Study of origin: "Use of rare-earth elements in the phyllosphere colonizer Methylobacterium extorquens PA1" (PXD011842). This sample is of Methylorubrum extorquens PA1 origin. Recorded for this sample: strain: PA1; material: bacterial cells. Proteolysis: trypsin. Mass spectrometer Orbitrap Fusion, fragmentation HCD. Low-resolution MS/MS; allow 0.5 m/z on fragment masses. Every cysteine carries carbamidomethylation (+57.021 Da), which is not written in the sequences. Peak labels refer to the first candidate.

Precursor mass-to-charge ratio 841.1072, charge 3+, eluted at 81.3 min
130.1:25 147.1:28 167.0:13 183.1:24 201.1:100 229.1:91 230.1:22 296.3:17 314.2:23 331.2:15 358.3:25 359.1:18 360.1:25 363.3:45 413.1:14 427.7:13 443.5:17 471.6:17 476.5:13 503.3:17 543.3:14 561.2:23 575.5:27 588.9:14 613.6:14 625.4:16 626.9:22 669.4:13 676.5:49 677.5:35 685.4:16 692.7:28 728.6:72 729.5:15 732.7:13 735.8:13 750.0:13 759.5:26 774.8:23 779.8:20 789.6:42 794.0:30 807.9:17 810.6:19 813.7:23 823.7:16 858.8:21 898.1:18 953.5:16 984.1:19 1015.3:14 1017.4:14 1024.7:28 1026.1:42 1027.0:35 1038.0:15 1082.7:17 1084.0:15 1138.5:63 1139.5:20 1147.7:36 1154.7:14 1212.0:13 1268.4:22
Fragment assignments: 147.1 y1 | 201.1 a2 | 229.1 b2 | 358.3 b3 | 363.3 y3 | 476.5 y4 | 575.5 y5 | 676.5 y6 | 692.7 b12++ | 728.6 b6 | 729.5 b6 isotope | 750.0 b13++ | 789.6 y7 | 1026.1 y18++ | 1082.7 y19++ | 1138.5 y10 | 1139.5 y10 isotope | 1154.7 b10 | 1212.0 y21++
Best match: VEELTRIPSETQDSFITVLSEK
ID confidence: 99%
Other candidates: -
Precursor mass error: +1.5 ppm
Cleavages seen: 14 of 21
Neutral mass: 2520.300 Da
Order not shown by the fragments: T5-R6, I7-E10, T11-Q12, S14-F15, S20-E21